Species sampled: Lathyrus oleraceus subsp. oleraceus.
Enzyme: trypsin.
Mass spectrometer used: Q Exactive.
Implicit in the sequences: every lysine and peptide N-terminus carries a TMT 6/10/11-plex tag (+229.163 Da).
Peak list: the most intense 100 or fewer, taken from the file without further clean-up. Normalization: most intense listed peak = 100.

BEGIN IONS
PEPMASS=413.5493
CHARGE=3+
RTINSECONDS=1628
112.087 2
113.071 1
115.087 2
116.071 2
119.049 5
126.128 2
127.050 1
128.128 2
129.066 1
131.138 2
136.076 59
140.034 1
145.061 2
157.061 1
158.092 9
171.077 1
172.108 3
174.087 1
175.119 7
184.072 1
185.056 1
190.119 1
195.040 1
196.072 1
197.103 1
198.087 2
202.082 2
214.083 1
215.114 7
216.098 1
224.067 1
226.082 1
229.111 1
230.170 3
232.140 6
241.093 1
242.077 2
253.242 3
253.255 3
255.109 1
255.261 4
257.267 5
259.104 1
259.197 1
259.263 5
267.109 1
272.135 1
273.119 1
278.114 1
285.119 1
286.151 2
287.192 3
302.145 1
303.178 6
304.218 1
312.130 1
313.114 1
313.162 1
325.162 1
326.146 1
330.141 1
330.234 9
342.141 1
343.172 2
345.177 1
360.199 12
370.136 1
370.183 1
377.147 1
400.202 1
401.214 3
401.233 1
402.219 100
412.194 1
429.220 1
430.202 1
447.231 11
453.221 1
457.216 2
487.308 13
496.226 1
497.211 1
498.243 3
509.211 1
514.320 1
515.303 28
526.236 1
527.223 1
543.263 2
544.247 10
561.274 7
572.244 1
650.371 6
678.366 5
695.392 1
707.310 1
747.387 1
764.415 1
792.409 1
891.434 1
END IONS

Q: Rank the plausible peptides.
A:
- GDLYNSGAGR, 0.99

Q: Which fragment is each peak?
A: 402.219 b2; 136.076 immonium Y; 515.303 b3; 487.308 a3; 360.199 y4; 447.231 y5; 544.247 y6-NH3; 158.092 y1-NH3; 175.119 y1; 561.274 y6; 215.114 y2-NH3; 303.178 y3; 232.140 y2; 650.371 a4; 678.366 b4; 230.170 tag ion; 287.192 b1; 112.087 immonium R-NH3; 202.082 internal NS; 128.128 reporter; 131.138 reporter; 543.263 y6-H2O; 286.151 y3-NH3; 126.128 reporter; 145.061 internal SG; 343.172 y4-NH3; 198.087 internal SGA-H2O; 129.066 internal GA; 429.220 y5-H2O; 707.310 y7-NH3; 259.104 internal NSG; 792.409 b5; 430.202 y5-NH3; 174.087 internal NS-CO; 184.072 internal NS-H2O; 127.050 internal SG-H2O; 216.098 internal SGA; 241.093 internal NSG-H2O; 259.197 a1; 272.135 y6-H2O++; 273.119 internal SGAG; 330.141 internal NSGA; 278.114 internal YN; 764.415 a5

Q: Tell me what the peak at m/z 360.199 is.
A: Peak at m/z 360.199, assigned y4: the last 4 residues (GAGR), charge 1+.